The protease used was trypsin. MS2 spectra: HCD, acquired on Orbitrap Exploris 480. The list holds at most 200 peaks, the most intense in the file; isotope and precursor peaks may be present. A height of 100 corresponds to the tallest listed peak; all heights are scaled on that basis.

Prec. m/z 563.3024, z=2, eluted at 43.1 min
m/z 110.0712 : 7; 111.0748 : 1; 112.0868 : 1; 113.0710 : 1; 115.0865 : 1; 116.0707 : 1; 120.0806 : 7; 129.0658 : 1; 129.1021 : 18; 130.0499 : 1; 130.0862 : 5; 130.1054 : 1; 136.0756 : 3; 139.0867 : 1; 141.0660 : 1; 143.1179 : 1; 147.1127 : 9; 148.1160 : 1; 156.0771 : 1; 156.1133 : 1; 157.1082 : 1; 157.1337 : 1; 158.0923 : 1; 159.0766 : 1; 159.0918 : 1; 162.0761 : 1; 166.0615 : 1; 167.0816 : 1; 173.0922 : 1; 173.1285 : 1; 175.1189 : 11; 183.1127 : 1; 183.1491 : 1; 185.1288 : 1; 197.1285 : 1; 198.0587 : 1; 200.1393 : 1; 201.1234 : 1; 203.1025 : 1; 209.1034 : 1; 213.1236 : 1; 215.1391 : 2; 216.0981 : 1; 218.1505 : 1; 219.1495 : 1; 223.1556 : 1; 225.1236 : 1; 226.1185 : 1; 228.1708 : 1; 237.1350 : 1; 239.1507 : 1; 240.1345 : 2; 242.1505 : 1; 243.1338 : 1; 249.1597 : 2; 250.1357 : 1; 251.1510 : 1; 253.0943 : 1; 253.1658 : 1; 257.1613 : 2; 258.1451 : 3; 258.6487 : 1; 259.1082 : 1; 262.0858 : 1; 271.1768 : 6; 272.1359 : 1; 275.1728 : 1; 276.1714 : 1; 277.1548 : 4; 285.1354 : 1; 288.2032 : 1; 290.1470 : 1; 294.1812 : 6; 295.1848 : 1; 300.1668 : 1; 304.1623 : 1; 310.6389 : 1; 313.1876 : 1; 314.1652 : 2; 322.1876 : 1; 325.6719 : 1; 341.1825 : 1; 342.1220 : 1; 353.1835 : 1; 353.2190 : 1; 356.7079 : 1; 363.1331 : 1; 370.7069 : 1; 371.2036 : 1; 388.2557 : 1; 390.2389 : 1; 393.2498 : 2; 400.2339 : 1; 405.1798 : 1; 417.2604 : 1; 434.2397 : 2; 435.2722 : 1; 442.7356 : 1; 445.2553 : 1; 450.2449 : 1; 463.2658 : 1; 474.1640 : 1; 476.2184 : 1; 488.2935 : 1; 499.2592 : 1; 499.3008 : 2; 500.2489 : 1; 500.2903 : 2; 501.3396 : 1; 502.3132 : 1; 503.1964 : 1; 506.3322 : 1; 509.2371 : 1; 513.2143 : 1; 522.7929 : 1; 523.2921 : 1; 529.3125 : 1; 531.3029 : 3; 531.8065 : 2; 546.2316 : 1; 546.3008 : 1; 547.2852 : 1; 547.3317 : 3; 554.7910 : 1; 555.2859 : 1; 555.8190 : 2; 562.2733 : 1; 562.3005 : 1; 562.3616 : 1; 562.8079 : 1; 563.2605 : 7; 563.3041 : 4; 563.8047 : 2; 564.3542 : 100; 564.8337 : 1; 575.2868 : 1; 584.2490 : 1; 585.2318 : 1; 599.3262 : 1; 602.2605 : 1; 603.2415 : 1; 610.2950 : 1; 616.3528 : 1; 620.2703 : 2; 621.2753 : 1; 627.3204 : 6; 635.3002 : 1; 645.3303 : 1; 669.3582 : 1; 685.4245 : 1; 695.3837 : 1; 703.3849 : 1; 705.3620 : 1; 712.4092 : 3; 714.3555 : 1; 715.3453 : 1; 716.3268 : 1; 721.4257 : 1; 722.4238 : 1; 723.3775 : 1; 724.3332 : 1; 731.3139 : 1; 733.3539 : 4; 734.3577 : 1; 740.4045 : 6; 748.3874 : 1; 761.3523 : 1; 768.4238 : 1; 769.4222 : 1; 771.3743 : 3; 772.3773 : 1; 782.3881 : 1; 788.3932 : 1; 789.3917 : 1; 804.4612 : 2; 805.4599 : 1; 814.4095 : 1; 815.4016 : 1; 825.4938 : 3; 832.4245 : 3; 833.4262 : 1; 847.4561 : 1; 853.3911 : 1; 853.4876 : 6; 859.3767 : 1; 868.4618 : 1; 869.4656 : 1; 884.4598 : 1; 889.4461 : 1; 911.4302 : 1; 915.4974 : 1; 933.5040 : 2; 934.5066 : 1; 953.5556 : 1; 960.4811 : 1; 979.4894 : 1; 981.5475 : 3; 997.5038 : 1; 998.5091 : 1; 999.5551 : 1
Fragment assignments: 147.1127 is y1; 294.1812 is y2; 393.2498 is y3; 506.3322 is y4; 721.4257 is y6; 868.4618 is y7; 997.5038 is y8; 499.2592 is y8^2; 258.1451 is b2; 405.1798 is b3; 620.2703 is b5; 310.6389 is b5^2; 733.3539 is b6; 832.4245 is b7; 979.4894 is b8; 129.1021 is y1-H2O; 130.0862 is y1-NH3; 276.1714 is y2-H2O; 277.1548 is y2-NH3; 804.4612 is y7-CH4SO; 933.5040 is y8-CH4SO; 240.1345 is b2-H2O; 341.1825 is b3-CH4SO; 602.2605 is b5-H2O; 603.2415 is b5-NH3; 669.3582 is b6-CH4SO; 715.3453 is b6-H2O; 716.3268 is b6-NH3; 768.4238 is b7-CH4SO; 814.4095 is b7-H2O; 815.4016 is b7-NH3; 915.4974 is b8-CH4SO; 705.3620 is a6; 531.3029 is precursor-CH4SO^2; 554.7910 is precursor-NH3^2; 563.3041 is precursor^2; 363.1331 is int(M[Oxidation]SQ); 476.2184 is int(M[Oxidation]SQI); 120.0806 is imm F; 130.1054 is y1-H2O M+1; 148.1160 is y1 M+1; 295.1848 is y2 M+1; 531.8065 is precursor-CH4SO^2 M+1; 563.8047 is precursor^2 M+1; 621.2753 is b5 M+1; 722.4238 is y6 M+1; 734.3577 is b6 M+1; 769.4222 is b7-CH4SO M+1; 805.4599 is y7-CH4SO M+1; 833.4262 is b7 M+1; 869.4656 is y7 M+1; 934.5066 is y8-CH4SO M+1; 998.5091 is y8 M+1
Top hit: KEM[Oxidation]SQIVFK (99%)
Formula: C50H84N12O15S; Intensity explained: 29%; Backbone bonds with an ion: 7 of 8; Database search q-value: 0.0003; Neutral mass: 1124.590 Da